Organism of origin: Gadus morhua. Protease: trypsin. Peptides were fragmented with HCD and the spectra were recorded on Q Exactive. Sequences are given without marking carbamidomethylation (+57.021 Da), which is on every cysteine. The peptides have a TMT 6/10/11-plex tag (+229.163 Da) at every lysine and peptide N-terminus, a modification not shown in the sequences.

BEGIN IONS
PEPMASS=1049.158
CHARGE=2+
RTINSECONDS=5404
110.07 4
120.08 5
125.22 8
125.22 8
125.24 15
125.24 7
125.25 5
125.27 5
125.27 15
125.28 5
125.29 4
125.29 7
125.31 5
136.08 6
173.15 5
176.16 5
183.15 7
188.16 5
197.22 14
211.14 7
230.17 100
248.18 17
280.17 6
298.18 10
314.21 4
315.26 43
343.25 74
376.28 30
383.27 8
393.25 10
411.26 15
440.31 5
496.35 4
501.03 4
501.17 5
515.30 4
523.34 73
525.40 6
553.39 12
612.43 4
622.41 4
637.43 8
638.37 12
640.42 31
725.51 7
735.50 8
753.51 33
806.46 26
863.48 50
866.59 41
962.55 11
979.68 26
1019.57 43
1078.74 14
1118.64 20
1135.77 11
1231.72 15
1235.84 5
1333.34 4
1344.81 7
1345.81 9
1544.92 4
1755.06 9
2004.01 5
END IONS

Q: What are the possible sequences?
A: LPLSIIIVGVGPADFK [very high, 99%]

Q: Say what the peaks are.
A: 230.17 = intact tag; 343.25 = b1; 523.34 = y2; 863.48 = y6; 1019.57 = y8; 315.26 = a1; 866.59 = b6; 753.51 = b5; 640.42 = b4; 376.28 = y1; 979.68 = b7; 806.46 = y5; 1118.64 = y9; 411.26 = int(PLSI); 1231.72 = y10; 1078.74 = b8; 638.37 = y3; 553.39 = b3; 1135.77 = b9; 962.55 = y7; 298.18 = int(PLS); 1345.81 = y11 M+1; 1755.06 = y15; 383.27 = int(IIVG); 735.50 = b5-H2O; 637.43 = int(PLSIII); 1344.81 = y11; 183.15 = int(PL-CO); 211.14 = int(PL); 725.51 = a5; 525.40 = a3; 280.17 = int(PLS-H2O); 120.08 = Imm-F; 440.31 = b2; 622.41 = b4-H2O; 612.43 = a4; 314.21 = int(LSI); 1544.92 = y13

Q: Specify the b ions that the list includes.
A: b1, b2, b3, b4, b5, b6, b7, b8 and b9.

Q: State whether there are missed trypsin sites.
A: No site was missed.